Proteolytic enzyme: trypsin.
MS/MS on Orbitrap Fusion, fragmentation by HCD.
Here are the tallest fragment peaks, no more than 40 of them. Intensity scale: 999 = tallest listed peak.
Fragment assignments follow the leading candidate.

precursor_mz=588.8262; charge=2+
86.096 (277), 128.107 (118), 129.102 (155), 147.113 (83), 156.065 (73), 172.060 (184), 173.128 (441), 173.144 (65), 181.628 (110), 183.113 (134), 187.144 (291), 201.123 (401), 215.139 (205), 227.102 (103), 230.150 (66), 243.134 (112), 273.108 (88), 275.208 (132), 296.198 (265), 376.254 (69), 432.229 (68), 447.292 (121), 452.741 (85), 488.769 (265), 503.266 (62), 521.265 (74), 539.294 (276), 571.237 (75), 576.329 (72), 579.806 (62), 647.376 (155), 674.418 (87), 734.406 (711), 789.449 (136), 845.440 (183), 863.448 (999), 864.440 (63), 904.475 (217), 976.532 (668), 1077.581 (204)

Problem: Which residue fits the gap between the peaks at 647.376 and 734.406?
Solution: The spacing of 87.030 matches serine (S), whose residue mass is 87.032.

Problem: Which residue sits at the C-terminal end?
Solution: Lysine (K)

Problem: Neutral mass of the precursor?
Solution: The expression (m/z − 1.00728) × 2 evaluates to 1175.638 Da.

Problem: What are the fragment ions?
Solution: 86.096 (imm L/I), 129.102 (y1-H2O), 147.113 (y1), 173.128 (a2), 183.113 (b2-H2O), 187.144 (internal TI-CO), 201.123 (b2), 215.139 (internal TI), 230.150 (internal TK), 243.134 (internal IE), 275.208 (y2), 296.198 (b3-H2O), 376.254 (y3), 432.229 (y8 2+), 447.292 (y4), 488.769 (y9 2+), 539.294 (y10 2+), 576.329 (y5), 647.376 (y6), 734.406 (y7), 845.440 (y8-H2O), 863.448 (y8), 976.532 (y9), 1077.581 (y10)

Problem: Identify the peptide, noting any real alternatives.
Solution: VTIESAEATKK [99%]

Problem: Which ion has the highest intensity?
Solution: It is y8 at m/z 863.448: the last 8 residues (ESAEATKK), charge 1+.

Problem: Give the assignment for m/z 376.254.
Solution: The m/z 376.254 peak is y3, meaning the last 3 residues (TKK), charge 1+.

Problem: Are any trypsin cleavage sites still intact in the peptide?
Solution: 1 (after K10).

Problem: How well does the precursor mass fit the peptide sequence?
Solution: Using the theoretical m/z of 588.8272, one obtains an error of -1.6 ppm.